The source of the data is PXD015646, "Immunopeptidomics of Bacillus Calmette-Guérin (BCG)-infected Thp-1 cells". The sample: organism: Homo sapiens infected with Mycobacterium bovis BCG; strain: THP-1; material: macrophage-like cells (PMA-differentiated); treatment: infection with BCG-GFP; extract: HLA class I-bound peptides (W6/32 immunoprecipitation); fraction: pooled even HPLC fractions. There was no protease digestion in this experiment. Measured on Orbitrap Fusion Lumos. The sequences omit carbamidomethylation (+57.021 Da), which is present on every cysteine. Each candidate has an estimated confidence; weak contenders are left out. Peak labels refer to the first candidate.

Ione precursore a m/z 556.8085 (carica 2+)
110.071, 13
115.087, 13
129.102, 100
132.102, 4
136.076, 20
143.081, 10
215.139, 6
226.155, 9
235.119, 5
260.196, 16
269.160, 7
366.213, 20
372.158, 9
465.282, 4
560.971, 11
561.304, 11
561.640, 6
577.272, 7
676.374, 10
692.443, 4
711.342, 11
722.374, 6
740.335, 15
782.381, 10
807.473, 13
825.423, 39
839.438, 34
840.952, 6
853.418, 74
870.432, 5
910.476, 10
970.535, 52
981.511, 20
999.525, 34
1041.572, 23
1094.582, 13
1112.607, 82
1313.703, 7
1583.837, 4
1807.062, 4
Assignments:
115.087 → a2+
132.102 → y1+
136.076 → Imm-Y
143.081 → b2+
260.196 → y2+
577.272 → b5+
692.443 → y5+
740.335 → b6+
807.473 → y6+
825.423 → a7+
853.418 → b7+
970.535 → y7+
981.511 → b8+
1041.572 → y8+
1112.607 → prec+
Putative peptide: AAYDRYLKL
Confidence: 99%
Not ruled out: none
Theoretical neutral mass: 1111.6026 Da
Precursor mass error: -0.1 ppm
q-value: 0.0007
From protein: Pre-mRNA-processing factor 17 (CDC40, O60508)
Residues: 350-358